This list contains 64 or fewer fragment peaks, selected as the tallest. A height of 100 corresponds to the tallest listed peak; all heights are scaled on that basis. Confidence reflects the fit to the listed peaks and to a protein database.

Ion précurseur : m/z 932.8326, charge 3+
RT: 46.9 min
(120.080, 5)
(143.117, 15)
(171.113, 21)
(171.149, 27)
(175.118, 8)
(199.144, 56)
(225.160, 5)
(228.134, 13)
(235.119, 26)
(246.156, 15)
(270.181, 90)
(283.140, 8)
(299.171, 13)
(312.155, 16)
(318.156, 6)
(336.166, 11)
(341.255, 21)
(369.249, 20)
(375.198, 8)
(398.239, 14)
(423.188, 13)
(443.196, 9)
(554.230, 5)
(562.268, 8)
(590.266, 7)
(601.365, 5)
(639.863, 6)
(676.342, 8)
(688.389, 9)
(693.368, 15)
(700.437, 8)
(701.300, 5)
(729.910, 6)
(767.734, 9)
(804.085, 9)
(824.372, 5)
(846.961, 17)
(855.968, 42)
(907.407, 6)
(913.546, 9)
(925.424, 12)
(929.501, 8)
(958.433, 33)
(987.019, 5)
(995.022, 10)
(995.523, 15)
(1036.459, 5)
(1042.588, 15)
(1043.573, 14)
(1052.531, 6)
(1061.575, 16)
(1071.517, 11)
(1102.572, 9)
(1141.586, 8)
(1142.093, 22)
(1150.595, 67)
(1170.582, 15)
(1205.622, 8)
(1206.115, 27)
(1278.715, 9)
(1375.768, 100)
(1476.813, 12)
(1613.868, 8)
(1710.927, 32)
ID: VVAVQPVDMFPHTPHVENVVLLEAR [very high, 99%]
Mods: none; Chemical formula: C127H202N34O35S; Theoretical neutral mass: 2795.4793 Da; Mass error: -1.2 ppm; Explained intensity: 78%; Bond coverage: 19 of 24; Residues the ladder does not order: P6-V7, H15-V16, N18-V19
Fragment assignments:
120.080 imm. F
143.117 VA-CO internal
171.113 VA internal
171.149 a(2)+
175.118 y(1)+
199.144 b(2)+
228.134 VQ internal
235.119 PH internal
246.156 y(2)+
270.181 b(3)+
299.171 AVQ internal
312.155 PVD internal
318.156 PHT-H2O internal
336.166 PHT internal
341.255 a(4)+
369.249 b(4)+
375.198 y(3)+
398.239 VAVQ internal
443.196 PVDM internal
590.266 PVDMF internal
601.365 y(5)+
639.863 y(11)++
676.342 PHVENV internal
688.389 y(12)++
700.437 y(6)+
729.910 y(13)-H2O++
846.961 y(15)-H2O++
855.968 y(15)++
913.546 y(8)+
929.501 y(16)++
995.022 y(17)++
995.523 y(17)++ M+1
1042.588 y(9)+
1052.531 y(18)++
1141.586 y(20)-H2O++
1150.595 y(20)++
1205.622 y(21)-H2O++
1206.115 y(21)-NH3++
1278.715 y(11)+
1375.768 y(12)+
1476.813 y(13)+
1613.868 y(14)+
1710.927 y(15)+

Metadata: In terms of species, the sample is from Prevotella intermedia ATCC 25611 = DSM 20706. Experimental condition: strain: ATCC 25611. Proteolysis: trypsin. The instrument used was Orbitrap Fusion Lumos.